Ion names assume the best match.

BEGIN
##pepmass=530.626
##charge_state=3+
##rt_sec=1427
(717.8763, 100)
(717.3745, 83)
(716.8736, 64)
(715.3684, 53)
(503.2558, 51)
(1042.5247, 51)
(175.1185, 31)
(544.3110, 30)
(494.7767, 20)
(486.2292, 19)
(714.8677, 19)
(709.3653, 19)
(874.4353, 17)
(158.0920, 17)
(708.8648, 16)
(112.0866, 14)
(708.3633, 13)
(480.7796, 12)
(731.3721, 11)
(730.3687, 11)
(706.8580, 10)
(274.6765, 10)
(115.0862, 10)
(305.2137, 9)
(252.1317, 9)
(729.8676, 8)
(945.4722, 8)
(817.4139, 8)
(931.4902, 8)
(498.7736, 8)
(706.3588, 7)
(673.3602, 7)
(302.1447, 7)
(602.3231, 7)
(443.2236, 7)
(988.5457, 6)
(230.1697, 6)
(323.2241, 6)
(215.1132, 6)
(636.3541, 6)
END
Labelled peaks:
  112.09 imm R-NH3
  158.09 y1-NH3
  175.12 y1
  215.11 y2-NH3
  252.13 y5^2
  274.68 b2^2
  302.14 y3-NH3
  305.21 cleaved tag
  486.23 y5-NH3
  494.78 b8^2
  503.26 y5
  544.31 b9^2
  602.32 y6
  636.35 b11^2
  673.36 y7
  817.41 y9
  874.44 y10
  945.47 y11
  988.55 b8
  1042.52 y12
Top hit: [+304.2071]-SRPAGGSAVPSSGR - 0.99
Modifications: a TMTpro tag on the N-terminus
Calculated monoisotopic mass: 1588.8606 Da
Share of listed intensity explained: 41%
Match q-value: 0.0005
Measured neutral mass: 1588.856 Da

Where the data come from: The biological material was derived from Homo sapiens. Digestion protease: trypsin. Note that the data were acquired on Orbitrap Exploris 480 with HCD fragmentation.